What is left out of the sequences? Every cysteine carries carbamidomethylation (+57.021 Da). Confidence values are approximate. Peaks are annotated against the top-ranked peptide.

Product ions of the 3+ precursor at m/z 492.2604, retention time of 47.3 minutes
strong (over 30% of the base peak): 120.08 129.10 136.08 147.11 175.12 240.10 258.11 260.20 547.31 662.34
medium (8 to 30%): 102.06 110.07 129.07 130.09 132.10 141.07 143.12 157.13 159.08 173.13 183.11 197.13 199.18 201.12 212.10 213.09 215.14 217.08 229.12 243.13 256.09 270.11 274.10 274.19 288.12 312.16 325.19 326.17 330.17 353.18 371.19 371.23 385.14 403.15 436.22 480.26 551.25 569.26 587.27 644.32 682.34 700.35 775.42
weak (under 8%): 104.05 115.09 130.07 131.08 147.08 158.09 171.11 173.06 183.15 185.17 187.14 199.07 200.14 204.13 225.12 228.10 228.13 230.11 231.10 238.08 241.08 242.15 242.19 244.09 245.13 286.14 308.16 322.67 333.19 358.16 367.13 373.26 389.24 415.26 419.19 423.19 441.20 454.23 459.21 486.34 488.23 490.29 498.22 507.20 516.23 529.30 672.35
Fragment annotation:
- 147.11: y1 +K
- 260.20: y2 +L
- 389.24: y3 +E
- 490.29: y4 +T
- 547.31: y5 +G
- 662.34: y6 +D
- 775.42: y7 +L
- 258.11: b2 +EQ
- 371.19: b3 +I
- 587.27: b5 +TD
- 700.35: b6 +L
- 129.10: y1-H2O
- 130.09: y1-NH3
- 242.19: y2-H2O
- 371.23: y3-H2O
- 529.30: y5-H2O
- 644.32: y6-H2O
- 322.67: y6-H2O²⁺
- 240.10: b2-H2O
- 241.08: b2-NH3
- 353.18: b3-H2O
- 454.23: b4-H2O
- 569.26: b5-H2O
- 682.34: b6-H2O
- 102.06: a1
- 230.11: a2
- 672.35: a6
- 256.09: int DGT-H2O
- 270.11: int GTE-H2O
- 274.10: int DGT
- 286.14: int LDG
- 288.12: int GTE
- 312.16: int ITD-H2O
- 330.17: int ITD
- 403.15: int DGTE
ID: EQITDLLDGTELK (0.99)
Precursor mass error: +2.1 ppm | Share of listed intensity explained: 51% | Backbone bonds with an ion: 10 of 12 | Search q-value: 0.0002 | Observed mass: 1473.759 Da

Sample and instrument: The material is from Aliivibrio salmonicida LFI1238. Sample details: strain: LFI1238; medium: minimal medium with 1% beta-chitin as sole carbon source; time: mid-exponential phase. For digestion, trypsin was used. Fragmentation by HCD; spectra measured on Q Exactive.